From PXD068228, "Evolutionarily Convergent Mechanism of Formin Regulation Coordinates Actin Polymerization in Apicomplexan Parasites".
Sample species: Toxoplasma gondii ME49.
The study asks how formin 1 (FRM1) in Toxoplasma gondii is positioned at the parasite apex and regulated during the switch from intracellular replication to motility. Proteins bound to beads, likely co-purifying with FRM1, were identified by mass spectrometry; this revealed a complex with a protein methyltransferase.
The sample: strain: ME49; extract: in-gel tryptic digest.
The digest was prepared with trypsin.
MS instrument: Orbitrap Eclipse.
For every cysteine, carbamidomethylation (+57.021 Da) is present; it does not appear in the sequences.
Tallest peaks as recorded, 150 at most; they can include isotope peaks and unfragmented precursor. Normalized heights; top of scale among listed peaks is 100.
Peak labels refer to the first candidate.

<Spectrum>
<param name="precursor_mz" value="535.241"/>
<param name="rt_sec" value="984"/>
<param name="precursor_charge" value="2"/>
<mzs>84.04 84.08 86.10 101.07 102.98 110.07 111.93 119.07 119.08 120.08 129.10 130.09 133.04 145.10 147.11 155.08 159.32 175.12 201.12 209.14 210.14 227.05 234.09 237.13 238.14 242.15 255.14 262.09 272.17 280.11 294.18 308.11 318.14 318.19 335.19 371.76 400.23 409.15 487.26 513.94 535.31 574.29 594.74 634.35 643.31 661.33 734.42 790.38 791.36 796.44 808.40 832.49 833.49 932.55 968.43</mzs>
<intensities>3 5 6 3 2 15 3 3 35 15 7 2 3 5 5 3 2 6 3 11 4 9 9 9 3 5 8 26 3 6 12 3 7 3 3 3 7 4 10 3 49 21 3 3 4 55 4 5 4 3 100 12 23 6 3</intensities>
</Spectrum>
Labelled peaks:
ion	m/z
y1 +R	175.12
y2 +P	272.17
y4 +GA	400.23
y5 +S	487.26
y6 +S	574.29
y7 +S	661.33
y8 +F	808.40
y9 +C	968.43
b2 +TC	262.09
b3 +F	409.15
y2-NH3	255.14
y7-H2O	643.31
y8-H2O	790.38
a2	234.09
internal CF-CO	280.11
internal CF	308.11
F immonium	120.08
C(cam) immonium	133.04
Best hit: TCFSSSGAPR (confidence 99%)
PTMs: only the fixed ones | Monoisotopic mass: 1068.4658 Da | Share of listed intensity explained: 50% | Backbone bonds with an ion: 8 of 9 | From protein: Uncharacterized protein (TGME49_252340, S8FDU5) | Protein positions: 67-76 | Protein's organism: Toxoplasma gondii | Measured neutral mass: 1068.467 Da